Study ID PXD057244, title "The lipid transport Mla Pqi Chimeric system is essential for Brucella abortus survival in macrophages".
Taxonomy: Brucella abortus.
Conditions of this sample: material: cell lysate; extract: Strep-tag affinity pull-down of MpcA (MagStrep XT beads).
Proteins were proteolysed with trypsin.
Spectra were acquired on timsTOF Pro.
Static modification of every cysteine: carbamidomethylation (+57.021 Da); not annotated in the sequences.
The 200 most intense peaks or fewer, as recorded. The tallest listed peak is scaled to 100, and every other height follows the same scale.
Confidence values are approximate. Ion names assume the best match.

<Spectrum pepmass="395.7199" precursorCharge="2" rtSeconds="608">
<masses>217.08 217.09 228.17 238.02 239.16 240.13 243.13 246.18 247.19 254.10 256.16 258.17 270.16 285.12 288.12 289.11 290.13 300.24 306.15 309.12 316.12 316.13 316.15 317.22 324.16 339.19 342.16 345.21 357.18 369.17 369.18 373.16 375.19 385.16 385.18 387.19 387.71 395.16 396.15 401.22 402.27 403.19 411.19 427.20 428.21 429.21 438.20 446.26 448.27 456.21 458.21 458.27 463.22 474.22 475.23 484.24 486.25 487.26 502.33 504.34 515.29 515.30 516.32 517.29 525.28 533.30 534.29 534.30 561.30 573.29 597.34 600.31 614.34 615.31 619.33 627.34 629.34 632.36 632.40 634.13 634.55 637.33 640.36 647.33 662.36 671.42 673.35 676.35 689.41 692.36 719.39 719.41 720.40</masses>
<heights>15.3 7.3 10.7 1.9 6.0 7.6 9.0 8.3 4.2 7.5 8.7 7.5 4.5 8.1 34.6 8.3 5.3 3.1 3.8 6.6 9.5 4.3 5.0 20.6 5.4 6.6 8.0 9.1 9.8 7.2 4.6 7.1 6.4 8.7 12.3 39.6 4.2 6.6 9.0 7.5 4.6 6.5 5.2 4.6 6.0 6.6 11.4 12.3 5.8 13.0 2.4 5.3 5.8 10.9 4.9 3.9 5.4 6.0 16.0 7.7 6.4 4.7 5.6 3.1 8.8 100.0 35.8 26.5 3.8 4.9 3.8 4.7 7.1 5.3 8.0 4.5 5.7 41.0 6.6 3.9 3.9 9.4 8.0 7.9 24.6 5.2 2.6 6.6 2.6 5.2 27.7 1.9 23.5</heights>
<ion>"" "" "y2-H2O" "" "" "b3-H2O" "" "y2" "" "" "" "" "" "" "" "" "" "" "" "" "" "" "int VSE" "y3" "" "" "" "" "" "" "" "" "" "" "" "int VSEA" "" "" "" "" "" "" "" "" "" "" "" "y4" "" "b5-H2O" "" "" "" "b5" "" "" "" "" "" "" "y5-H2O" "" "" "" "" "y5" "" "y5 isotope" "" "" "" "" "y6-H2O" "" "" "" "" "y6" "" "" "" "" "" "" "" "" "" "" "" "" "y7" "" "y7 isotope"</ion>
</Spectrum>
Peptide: ASVSEAVK
Probability correct: 99%
Also possible: none
PTMs: none
Elemental formula: C33H59N9O13
Monoisotopic mass: 789.4232 Da
Precursor mass error: +2.5 ppm
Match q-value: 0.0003
From protein: ATP synthase subunit b (atpF, Q57EX8)
Species: Brucella abortus
Stretches of unproven order: V7-K8